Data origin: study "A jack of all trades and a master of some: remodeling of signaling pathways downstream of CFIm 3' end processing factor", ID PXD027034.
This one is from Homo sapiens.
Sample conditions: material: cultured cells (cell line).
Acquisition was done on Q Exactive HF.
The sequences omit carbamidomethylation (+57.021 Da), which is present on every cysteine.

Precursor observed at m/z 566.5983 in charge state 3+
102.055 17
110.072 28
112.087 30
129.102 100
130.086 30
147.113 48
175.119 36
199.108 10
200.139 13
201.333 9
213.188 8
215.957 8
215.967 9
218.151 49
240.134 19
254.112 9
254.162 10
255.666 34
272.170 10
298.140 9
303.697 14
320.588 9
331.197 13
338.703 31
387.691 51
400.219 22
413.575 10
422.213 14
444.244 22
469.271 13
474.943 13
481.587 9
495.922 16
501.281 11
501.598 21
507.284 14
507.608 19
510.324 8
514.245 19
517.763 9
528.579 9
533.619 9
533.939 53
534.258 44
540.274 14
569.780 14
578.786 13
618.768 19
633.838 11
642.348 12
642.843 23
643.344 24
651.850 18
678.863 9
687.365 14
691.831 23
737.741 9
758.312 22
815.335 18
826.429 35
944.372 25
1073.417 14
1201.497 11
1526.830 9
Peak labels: none made
Top candidate: unassigned
Precursor neutral mass: 1696.773 Da